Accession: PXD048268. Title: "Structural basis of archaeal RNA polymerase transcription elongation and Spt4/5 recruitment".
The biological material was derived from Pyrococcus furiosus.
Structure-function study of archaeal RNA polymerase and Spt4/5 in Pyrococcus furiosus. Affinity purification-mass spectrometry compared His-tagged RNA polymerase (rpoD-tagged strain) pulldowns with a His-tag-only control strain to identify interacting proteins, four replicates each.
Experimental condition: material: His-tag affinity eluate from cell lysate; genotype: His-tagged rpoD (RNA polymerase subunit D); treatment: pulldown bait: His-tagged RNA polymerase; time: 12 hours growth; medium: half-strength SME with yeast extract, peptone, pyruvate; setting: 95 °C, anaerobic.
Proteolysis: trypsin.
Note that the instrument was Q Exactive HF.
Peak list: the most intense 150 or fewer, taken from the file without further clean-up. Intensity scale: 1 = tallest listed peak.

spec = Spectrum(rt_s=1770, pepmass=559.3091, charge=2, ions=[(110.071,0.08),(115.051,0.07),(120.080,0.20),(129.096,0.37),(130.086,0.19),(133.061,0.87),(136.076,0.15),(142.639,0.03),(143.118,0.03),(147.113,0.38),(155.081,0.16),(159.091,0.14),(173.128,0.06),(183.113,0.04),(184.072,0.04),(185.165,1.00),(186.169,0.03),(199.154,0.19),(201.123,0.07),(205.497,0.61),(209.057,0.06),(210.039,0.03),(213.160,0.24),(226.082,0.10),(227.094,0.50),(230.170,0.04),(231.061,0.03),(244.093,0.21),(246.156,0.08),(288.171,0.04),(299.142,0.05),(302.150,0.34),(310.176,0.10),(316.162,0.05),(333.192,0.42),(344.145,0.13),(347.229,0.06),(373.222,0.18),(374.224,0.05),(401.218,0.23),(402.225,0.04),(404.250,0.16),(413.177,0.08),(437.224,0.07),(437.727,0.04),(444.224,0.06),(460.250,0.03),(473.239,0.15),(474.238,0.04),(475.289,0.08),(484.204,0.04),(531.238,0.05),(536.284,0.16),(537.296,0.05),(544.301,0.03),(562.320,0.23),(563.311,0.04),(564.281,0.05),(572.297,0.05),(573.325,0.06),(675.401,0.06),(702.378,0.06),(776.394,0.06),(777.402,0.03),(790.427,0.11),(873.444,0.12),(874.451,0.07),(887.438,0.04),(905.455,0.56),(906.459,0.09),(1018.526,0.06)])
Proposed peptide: VLDDLSAGSLK (99%)
Modifications: none; Calculated mass: 1116.6027 Da; Matched intensity: 34%; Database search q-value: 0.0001; Source protein: UDP-or dTTP-glucose 4-epimerase or 4-6-dehydratase (PF0402, Q8U3Q4); Location: 29-39; Organism: Pyrococcus furiosus; Order not shown by the fragments: V1-L2, S9-L10
Fragment annotation: y1 147.11, y3 347.23, y4 404.25, y5 475.29, y6 562.32, y7 675.40, y8 790.43, y9 905.46, b2 213.16, y1-NH3 130.09, y6-H2O 544.30, y9-H2O 887.44, y9-H2O²⁺ 444.22, b3-H2O 310.18, a2 185.17, int(LDD) 344.15, a2 isotope 186.17, y9 isotope 906.46